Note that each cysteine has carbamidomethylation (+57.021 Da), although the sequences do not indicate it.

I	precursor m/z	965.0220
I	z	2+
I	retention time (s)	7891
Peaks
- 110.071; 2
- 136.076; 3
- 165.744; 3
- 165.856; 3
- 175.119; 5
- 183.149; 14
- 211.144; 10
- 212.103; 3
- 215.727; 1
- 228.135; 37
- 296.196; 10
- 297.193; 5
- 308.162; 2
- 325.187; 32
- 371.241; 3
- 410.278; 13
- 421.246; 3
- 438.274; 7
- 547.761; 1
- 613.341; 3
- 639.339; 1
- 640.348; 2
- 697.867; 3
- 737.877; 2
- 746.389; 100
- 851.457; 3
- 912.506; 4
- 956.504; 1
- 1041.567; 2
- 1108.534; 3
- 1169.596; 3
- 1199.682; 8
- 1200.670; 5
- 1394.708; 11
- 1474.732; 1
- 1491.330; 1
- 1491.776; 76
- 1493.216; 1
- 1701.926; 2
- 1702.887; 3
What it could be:
#1 INPLPPQQEWINQPVR (prob. 90%)
#2 INPIPPQQEWINQPVR (prob. 5%)
The I/L forms fit the peaks equally well.
Modifications: none; Error: +1.4 ppm; Share of listed intensity explained: 87%; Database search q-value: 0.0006; Precursor neutral mass: 1928.029 Da
Fragment assignments (top candidate): 175.12 -> y1 | 371.24 -> y3 | 613.34 -> y5 | 912.51 -> y7 | 1169.60 -> y9 | 1394.71 -> y11 | 697.87 -> y11^2+ | 1491.78 -> y12 | 746.39 -> y12^2+ | 1701.93 -> y14 | 851.46 -> y14^2+ | 228.14 -> b2 | 325.19 -> b3 | 438.27 -> b4 | 1474.73 -> y12-NH3 | 737.88 -> y12-NH3^2+ | 308.16 -> b3-NH3 | 421.25 -> b4-NH3 | 297.19 -> a3 | 410.28 -> a4 | 956.50 -> precursor-NH3^2+ | 183.15 -> int. PL-CO | 211.14 -> int. PL | 212.10 -> int. NP

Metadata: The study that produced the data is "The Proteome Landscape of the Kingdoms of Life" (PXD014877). Sample conditions: organism: Gallus gallus; fraction: high-pH fraction 7. Protein digestion was performed with trypsin. Spectra from Q Exactive, fragmentation method HCD.